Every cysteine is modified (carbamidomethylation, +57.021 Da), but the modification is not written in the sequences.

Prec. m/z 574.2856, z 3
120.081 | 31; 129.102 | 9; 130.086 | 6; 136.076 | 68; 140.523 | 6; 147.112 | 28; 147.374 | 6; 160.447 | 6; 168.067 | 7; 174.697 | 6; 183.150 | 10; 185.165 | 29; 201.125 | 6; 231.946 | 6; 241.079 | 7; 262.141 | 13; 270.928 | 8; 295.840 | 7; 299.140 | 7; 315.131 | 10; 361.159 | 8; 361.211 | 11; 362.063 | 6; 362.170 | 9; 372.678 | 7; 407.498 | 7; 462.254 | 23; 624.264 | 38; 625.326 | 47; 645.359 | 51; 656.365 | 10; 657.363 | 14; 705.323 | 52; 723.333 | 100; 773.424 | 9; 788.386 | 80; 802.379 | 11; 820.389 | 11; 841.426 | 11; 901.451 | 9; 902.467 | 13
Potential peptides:
#1 EELHDVPLYYTVDK: very strong
Modified residues: none
Formula: C79H117N17O26
Theoretical neutral mass: 1719.8356 Da
Matched intensity: 65%
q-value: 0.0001
Source protein: tRNA (guanine(26)-N(2))-dimethyltransferase (LOC113493799, A0A7E5VH22)
Organism: Trichoplusia ni
Stretches of unproven order: E1-D5
Fragment annotation: y1-H2O at 129.102; y1-NH3 at 130.086; imm. Y at 136.076; y1 at 147.112; int. TV at 201.125; b2-H2O at 241.079; y2 at 262.141; y3 at 361.211; b6++ at 362.170; y4 at 462.254; b5 at 624.264; y5 at 625.326; b6-H2O at 705.323; b6 at 723.333; y6 at 788.386; b7-H2O at 802.379; b7 at 820.389

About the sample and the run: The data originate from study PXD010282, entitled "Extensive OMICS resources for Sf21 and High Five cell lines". Organisms in this study: Spodoptera frugiperda and Trichoplusia ni. Sample conditions: strain: High Five; material: cells; extract: tryptic peptides, high pH reversed-phase prefractionated; method: MaxQuant Andromeda peak list, HCD FTMS. The protease here was trypsin. The peak lists were processed by MaxQuant, which moves fragments of known charge to their 1+ m/z.